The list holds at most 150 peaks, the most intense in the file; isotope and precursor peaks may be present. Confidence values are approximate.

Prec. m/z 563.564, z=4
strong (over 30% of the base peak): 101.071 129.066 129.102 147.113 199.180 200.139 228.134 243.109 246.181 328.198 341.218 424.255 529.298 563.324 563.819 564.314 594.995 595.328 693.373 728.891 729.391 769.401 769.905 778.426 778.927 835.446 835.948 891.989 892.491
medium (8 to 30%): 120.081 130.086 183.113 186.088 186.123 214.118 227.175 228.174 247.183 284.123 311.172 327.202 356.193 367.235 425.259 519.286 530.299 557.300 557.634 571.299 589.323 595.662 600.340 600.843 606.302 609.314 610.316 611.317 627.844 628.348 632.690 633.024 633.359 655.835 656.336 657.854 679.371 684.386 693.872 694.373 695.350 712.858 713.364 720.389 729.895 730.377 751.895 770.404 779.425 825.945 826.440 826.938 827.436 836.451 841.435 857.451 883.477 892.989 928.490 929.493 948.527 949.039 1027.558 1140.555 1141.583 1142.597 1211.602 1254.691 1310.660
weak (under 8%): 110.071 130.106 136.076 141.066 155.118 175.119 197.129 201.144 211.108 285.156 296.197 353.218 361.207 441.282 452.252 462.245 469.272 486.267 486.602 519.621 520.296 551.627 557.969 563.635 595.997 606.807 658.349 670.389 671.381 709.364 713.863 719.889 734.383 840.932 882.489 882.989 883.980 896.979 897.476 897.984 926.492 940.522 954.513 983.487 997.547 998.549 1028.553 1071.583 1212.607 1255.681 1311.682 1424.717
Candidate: GANLILNVAADKTGRLDPADVK, firm, 99%
Modified residues: none | Chemical formula: C97H167N29O32 | Calculated mass: 2250.2332 Da | Bond coverage: 15 of 21 | Protein: alpha-L-fucosidase (Amuc_0392, B2UNB9) | Taxon: Akkermansia muciniphila
Peak annotations:
147.113 y1
246.181 y2
361.207 y3
529.298 y5
1071.583 y10
600.340 y11²⁺
657.854 y12²⁺
693.373 y13²⁺
728.891 y14²⁺
486.267 y14³⁺
778.426 y15²⁺
519.286 y15³⁺
835.446 y16²⁺
557.300 y16³⁺
891.989 y17²⁺
594.995 y17³⁺
948.527 y18²⁺
632.690 y18³⁺
670.389 y19³⁺
129.066 b2
243.109 b3
356.193 b4
469.272 b5
129.102 y1-H2O
130.086 y1-NH3
719.889 y14-H2O²⁺
826.440 y16-H2O²⁺
883.477 y17-NH3²⁺
452.252 b5-NH3
679.371 b7-NH3
101.071 a2
328.198 a4
441.282 a5
186.088 internal-AN
186.123 internal-NV-CO
199.180 internal-LI-CO
200.139 internal-NL-CO
214.118 internal-NV
227.175 internal-LI
228.134 internal-NL
284.123 internal-DPA
285.156 internal-NVA
327.202 internal-LNV
341.218 internal-NLI
130.106 y1-H2O+i
201.144 internal-NL-CO+i
247.183 y2+i
486.602 y14³⁺+i
519.621 y15³⁺+i
530.299 y5+i
557.634 y16³⁺+i
557.969 y16³⁺+2i
595.328 y17³⁺+i
595.662 y17³⁺+2i
595.997 y17³⁺+3i
600.843 y11²⁺+i
633.024 y18³⁺+i
633.359 y18³⁺+2i
693.872 y13²⁺+i
694.373 y13²⁺+2i
720.389 y14-H2O²⁺+i
729.391 y14²⁺+i
729.895 y14²⁺+2i
778.927 y15²⁺+i
779.425 y15²⁺+2i
826.938 y16-H2O²⁺+i
827.436 y16-H2O²⁺+2i
835.948 y16²⁺+i
836.451 y16²⁺+2i
883.980 y17-NH3²⁺+i
892.491 y17²⁺+i
892.989 y17²⁺+2i

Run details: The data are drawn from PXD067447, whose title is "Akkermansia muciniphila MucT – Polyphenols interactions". The sample derives from Akkermansia muciniphila ATCC BAA-835. Sample conditions: strain: MucT (ATCC BAA-835); material: cells; medium: basal medium; treatment: vehicle control; time: 21 h. enzyme=trypsin. Spectra were acquired by HCD fragmentation; the instrument was Orbitrap Exploris 480.